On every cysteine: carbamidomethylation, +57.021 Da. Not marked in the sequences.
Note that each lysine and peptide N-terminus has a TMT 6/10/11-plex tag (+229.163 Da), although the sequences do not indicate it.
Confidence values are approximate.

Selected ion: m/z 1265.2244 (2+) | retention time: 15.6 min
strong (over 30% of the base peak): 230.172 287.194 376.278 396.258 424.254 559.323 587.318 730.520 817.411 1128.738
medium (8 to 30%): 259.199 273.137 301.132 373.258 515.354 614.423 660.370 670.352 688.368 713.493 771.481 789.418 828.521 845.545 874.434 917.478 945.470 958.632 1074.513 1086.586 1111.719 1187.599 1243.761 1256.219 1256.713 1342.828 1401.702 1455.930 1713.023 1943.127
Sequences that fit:
  GHYTEGAELVDAVLDVVRK (0.99)
Modifications: only the fixed ones | Mass error: +13.4 ppm | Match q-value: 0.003 | Measured neutral mass: 2528.434 Da | Residues the ladder does not order: A12-V13, V16-R18
Fragment ions:
whole tag	230.17
a1	259.20
int HY-CO	273.14
b1	287.19
int HY	301.13
y1	376.28
a2	396.26
b2	424.25
y2-NH3	515.35
a3	559.32
b3	587.32
y3-NH3	614.42
a4	660.37
b4-H2O	670.35
b4	688.37
y4-NH3	713.49
y4	730.52
a5	789.42
b5	817.41
y5-NH3	828.52
y5	845.55
b6	874.43
a7	917.48
b7	945.47
y6	958.63
b8	1074.51
y8-NH3	1111.72
y8	1128.74
b9	1187.60
y9	1243.76
precursor-H2O^2	1256.22
precursor-NH3^2	1256.71
y10	1342.83
b11	1401.70
y11	1455.93
y14	1713.02
y16	1943.13

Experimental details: Origin (species): Sus scrofa. Protein painting of KIF1A motor-neck constructs, tryptic digestion, TMT labelling, LC-MS/MS on an LTQ Orbitrap Velos. The proteins had been digested by trypsin. MS instrument: LTQ Orbitrap Velos | fragmentation: HCD.